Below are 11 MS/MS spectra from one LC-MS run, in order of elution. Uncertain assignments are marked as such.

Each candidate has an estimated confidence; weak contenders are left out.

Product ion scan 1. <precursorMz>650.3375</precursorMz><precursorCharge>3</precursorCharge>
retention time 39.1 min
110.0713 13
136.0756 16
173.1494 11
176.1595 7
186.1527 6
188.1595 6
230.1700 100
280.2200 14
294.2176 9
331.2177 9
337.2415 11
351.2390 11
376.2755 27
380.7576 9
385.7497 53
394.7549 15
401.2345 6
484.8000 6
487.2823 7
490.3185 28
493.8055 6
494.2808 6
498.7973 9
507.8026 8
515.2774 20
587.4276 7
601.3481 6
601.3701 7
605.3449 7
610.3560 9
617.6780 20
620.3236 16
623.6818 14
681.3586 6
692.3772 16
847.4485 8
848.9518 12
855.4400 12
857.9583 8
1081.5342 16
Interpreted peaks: 230.1700 whole tag, 385.7497 b3-H3PO4²⁺, 490.3185 y2, 376.2755 y1, 617.6780 precursor-H3PO4³⁺, 136.0756 immonium Y, 692.3772 y4, 1081.5342 y7, 855.4400 y5, 351.2390 b2²⁺, 294.2176 b1²⁺, 498.7973 b5-H3PO4²⁺, 605.3449 y3, 587.4276 b1, 681.3586 b8-H3PO4²⁺
Interpretation: (tmt)-K(tmt)NS(ph)PEYSDNK(tmt) [0.99]
Measured neutral mass: 1947.991 Da

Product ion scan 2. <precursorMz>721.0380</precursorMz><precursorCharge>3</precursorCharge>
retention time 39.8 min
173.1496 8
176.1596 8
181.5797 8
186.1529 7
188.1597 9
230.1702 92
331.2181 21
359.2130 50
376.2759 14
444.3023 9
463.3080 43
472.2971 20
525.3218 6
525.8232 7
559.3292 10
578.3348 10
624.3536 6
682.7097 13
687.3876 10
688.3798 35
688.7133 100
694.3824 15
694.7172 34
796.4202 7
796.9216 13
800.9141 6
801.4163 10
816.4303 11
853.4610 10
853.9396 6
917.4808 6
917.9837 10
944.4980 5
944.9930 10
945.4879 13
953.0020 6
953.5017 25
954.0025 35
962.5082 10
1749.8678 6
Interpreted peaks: 230.1702 whole tag, 359.2130 b1, 463.3080 y2, 688.3798 precursor-H3PO4³⁺, 331.2181 a1, 472.2971 b2, 376.2759 y1, 796.9216 y10-H3PO4²⁺ iso1, 816.4303 b5, 559.3292 b3, 801.4163 b10-H3PO4²⁺ iso1, 687.3876 b4, 578.3348 y3, 444.3023 a2, 525.8232 y5²⁺ iso1, 796.4202 y10-H3PO4²⁺, 800.9141 b10-H3PO4²⁺, 525.3218 y5²⁺, 624.3536 y7-H3PO4²⁺
Interpretation: (tmt)-EISQEES(ph)NK(tmt)DSK(tmt) [0.99]
Measured neutral mass: 2160.092 Da

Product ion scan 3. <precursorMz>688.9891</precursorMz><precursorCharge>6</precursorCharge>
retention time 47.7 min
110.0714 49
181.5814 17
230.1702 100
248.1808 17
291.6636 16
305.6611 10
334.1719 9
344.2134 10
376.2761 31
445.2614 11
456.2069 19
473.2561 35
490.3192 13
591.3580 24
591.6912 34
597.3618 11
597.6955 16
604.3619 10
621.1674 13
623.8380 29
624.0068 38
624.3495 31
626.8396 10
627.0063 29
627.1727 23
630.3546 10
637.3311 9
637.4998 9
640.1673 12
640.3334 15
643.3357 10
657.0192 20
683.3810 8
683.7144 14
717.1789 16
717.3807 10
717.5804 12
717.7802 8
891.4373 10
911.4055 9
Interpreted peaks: 230.1702 whole tag, 110.0714 immonium H, 473.2561 b2, 376.2761 y1, 456.2069 b6²⁺, 490.3192 y2, 445.2614 a2, 604.3619 y3, 344.2134 b1, 305.6611 b3²⁺, 891.4373 y6, 334.1719 b4²⁺, 911.4055 b6
Interpretation: (tmt)-NEHGEDINK(tmt)NEHS(ph)DDNNK(tmt)NEHGDDNNK(tmt) [0.90]
Measured neutral mass: 4127.891 Da

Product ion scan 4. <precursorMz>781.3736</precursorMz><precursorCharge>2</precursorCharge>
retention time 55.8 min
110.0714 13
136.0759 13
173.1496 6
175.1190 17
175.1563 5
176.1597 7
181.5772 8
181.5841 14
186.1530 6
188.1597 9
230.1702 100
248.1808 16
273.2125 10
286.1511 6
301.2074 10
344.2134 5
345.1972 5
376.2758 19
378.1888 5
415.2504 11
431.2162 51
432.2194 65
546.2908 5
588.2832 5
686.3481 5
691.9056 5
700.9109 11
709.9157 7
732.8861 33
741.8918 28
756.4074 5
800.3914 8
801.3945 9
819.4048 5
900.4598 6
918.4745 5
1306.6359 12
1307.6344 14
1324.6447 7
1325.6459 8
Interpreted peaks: 230.1702 whole tag, 175.1190 y1, 136.0759 immonium Y, 415.2504 b2, 301.2074 b1, 273.2125 a1, 800.3914 b6-H3PO4, 286.1511 y2-NH3, 918.4745 y8-H3PO4, 546.2908 b3, 686.3481 b5-H3PO4
Interpretation: (tmt)-ANMGT(ph)NVYVQR [0.98]
Measured neutral mass: 1560.733 Da

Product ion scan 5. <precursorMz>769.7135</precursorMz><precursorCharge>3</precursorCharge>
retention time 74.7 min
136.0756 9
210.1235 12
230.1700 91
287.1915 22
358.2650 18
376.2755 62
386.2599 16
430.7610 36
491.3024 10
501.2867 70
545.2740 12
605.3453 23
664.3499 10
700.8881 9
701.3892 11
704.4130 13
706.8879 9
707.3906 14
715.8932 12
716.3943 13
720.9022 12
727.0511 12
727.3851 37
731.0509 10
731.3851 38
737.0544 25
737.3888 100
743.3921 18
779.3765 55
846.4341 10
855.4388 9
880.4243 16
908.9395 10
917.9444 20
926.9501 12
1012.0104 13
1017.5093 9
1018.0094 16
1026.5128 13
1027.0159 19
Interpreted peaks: 230.1700 whole tag, 501.2867 b3, 376.2755 y1, 779.3765 b5, 430.7610 y5²⁺, 737.0544 precursor-H3PO4³⁺, 605.3453 y3, 287.1915 b1, 358.2650 a2, 386.2599 b2, 880.4243 b6, 716.3943 y11-H3PO4²⁺ iso1, 704.4130 y4, 715.8932 y11-H3PO4²⁺, 664.3499 b4, 491.3024 y2, 136.0756 immonium Y
Interpretation: (tmt)-GVDYDTS(ph)SVVDRVNDK(tmt) [0.50]; else (tmt)-GVDYDTSS(ph)VVDRVNDK(tmt) [0.45]
The peaks do not settle the modification site.
Measured neutral mass: 2306.119 Da

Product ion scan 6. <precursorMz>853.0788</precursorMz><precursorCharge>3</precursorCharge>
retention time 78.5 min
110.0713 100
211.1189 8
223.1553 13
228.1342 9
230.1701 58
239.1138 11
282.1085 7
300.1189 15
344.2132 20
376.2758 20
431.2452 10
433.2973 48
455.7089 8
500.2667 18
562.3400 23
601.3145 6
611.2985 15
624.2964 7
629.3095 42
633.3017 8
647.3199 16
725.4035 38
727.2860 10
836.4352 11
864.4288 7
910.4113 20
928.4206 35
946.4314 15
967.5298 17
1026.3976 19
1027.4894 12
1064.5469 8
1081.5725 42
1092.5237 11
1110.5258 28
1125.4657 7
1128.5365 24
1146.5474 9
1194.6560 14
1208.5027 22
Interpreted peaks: 110.0713 immonium H, 230.1701 whole tag, 433.2973 y2, 629.3095 b4-H3PO4, 1081.5725 y7, 725.4035 y4, 928.4206 b7-H3PO4, 1128.5365 b9-H3PO4, 562.3400 y3, 1208.5027 b9-H2O, 376.2758 y1, 344.2132 b1, 1026.3976 b7, 500.2667 b3-H3PO4, 967.5298 y6, 300.1189 int PSD, 1194.6560 y8, 1027.4894 b8-H3PO4, 239.1138 int TH, 836.4352 y5-H2O, 431.2452 b2, 727.2860 b4, 228.1342 int IN, 211.1189 int TH-CO, 633.3017 b10-H3PO4²⁺, 1064.5469 y7-NH3, 282.1085 int PSD-H2O, 1125.4657 b8
Interpretation: (tmt)-NSS(ph)EPSDVTHINIEYEGK(tmt) [0.75]; else (tmt)-NSSEPS(ph)DVTHINIEYEGK(tmt) [0.20]
The peaks do not settle the modification site.
Measured neutral mass: 2556.215 Da

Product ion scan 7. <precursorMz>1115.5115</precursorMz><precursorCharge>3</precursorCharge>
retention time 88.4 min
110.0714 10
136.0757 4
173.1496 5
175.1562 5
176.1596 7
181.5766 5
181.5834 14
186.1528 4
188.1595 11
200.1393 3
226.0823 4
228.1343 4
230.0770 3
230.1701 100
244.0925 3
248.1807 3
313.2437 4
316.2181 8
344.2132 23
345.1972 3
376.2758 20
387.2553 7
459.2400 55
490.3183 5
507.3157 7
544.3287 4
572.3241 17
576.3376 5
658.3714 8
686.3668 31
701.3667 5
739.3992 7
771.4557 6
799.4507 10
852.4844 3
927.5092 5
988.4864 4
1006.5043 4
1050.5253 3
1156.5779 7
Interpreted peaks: 230.1701 whole tag, 459.2400 b2, 686.3668 b4, 344.2132 b1, 376.2758 y1, 572.3241 b3, 799.4507 b5, 316.2181 a1, 658.3714 a4, 507.3157 y2, 1156.5779 b8, 739.3992 y4-H3PO4, 771.4557 a5, 576.3376 y3-H3PO4, 927.5092 b6, 136.0757 immonium Y, 226.0823 int EN-H2O, 228.1343 int LN, 544.3287 a3, 200.1393 int LN-CO, 852.4844 y5-H3PO4, 230.0770 int ND, 244.0925 int EN
Interpretation: (tmt)-NDLNIQNDENIC(cam)S(ph)RENRIYS(ph)MK(tmt) [0.98]
Measured neutral mass: 3343.513 Da

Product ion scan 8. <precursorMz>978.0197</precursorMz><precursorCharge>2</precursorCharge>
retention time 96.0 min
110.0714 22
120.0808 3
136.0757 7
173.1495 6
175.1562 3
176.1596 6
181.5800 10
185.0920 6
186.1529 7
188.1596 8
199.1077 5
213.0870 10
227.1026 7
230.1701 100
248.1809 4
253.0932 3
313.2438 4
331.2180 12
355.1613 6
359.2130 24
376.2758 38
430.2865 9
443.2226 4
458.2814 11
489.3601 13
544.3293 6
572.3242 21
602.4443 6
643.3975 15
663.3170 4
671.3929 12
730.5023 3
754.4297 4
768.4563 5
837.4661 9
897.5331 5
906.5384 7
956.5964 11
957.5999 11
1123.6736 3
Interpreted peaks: 230.1701 whole tag, 376.2758 y1, 359.2130 b1, 572.3242 b3, 643.3975 a4, 489.3601 y2, 331.2180 a1, 671.3929 b4, 458.2814 b2, 957.5999 y6 iso1, 956.5964 y6, 430.2865 a2, 355.1613 int PEQ, 544.3293 a3, 602.4443 y3, 754.4297 b5-CH4SO, 730.5023 y4
Interpretation: (tmt)-EVNVM(ox)T(ph)PEQILK(tmt) [0.99]
Measured neutral mass: 1954.025 Da

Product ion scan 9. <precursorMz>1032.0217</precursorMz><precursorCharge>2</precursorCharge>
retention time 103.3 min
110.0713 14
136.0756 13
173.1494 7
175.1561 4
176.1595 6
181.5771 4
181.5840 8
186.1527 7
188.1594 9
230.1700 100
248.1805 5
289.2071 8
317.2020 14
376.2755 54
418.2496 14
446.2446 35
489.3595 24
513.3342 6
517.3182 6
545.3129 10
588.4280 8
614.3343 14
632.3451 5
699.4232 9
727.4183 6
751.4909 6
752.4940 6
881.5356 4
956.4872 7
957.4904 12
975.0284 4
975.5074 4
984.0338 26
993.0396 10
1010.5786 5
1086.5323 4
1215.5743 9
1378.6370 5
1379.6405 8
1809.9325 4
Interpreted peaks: 230.1700 whole tag, 376.2755 y1, 446.2446 b2, 489.3595 y2, 317.2020 b1, 418.2496 a2, 614.3343 b4-H3PO4, 136.0756 immonium Y, 545.3129 b3, 289.2071 a1, 588.4280 y3, 956.4872 b7-H3PO4, 517.3182 a3, 727.4183 b5-H3PO4, 751.4909 y4
Interpretation: (tmt)-SEVS(ph)INDEEYVLK(tmt) [0.99]
Measured neutral mass: 2062.029 Da

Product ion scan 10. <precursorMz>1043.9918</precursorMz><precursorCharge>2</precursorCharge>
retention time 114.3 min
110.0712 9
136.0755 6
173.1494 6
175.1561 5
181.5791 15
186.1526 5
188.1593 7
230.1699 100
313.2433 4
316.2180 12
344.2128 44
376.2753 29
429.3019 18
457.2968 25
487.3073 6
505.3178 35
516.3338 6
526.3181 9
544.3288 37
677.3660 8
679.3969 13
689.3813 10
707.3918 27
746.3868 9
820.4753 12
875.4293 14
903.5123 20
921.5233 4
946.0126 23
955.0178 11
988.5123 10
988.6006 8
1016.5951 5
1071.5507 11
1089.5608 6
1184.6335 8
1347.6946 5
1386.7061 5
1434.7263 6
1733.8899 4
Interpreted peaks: 230.1699 whole tag, 344.2128 b1, 544.3288 b3, 505.3178 y2, 376.2753 y1, 707.3918 b4, 457.2968 b2, 903.5123 b6-H3PO4, 429.3019 a2, 875.4293 y6-H3PO4, 679.3969 a4, 316.2180 a1, 820.4753 b5, 988.5123 y7-H3PO4, 689.3813 b4-H2O, 746.3868 y5-H3PO4, 526.3181 b3-H2O, 677.3660 y4, 516.3338 a3, 136.0755 immonium Y, 487.3073 y2-H2O, 1016.5951 b7-H3PO4
Interpretation: (tmt)-NLSYIT(ph)IES(ph)GDEK(tmt) [0.99]
Measured neutral mass: 2085.969 Da

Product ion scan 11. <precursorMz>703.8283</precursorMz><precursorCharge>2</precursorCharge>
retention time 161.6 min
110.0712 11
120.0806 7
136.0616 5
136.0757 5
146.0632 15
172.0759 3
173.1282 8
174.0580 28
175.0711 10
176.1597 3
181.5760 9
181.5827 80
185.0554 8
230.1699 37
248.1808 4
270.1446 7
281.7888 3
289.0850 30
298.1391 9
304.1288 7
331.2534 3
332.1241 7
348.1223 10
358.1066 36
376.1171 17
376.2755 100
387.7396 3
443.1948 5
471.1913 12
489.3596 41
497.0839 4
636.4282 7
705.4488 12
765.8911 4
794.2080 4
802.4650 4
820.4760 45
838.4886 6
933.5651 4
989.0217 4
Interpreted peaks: 376.2755 y1, 820.4760 y5-H3PO4, 489.3596 y2, 230.1699 whole tag, 358.1066 b3-H2O, 289.0850 b2, 174.0580 b1, 376.1171 b3, 146.0632 a1, 705.4488 y4-H3PO4, 471.1913 b4-H2O, 348.1223 a3, 636.4282 y3, 120.0806 immonium F, 933.5651 y6-H3PO4
Interpretation: (ac)-MDSLDS(ph)FIK(tmt) [0.99]
Measured neutral mass: 1405.642 Da

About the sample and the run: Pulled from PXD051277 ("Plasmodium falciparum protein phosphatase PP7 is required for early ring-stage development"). The sample is from Plasmodium falciparum 3D7. Conditions of this sample: strain: 3D7 DiCre PP7-HA:loxP; material: schizonts (saponin-lysed parasite pellet); medium: RPMI 1640 with Albumax II in human erythrocytes; extract: SMOAC phosphopeptide enrichment, basic reversed-phase fractionation; tmt channels: vehicle (DMSO) vs rapamycin-induced PP7 disruption, 5 each; fraction: fraction 4. The proteins underwent trypsin digestion. MS/MS on Orbitrap Eclipse, fragmentation by HCD.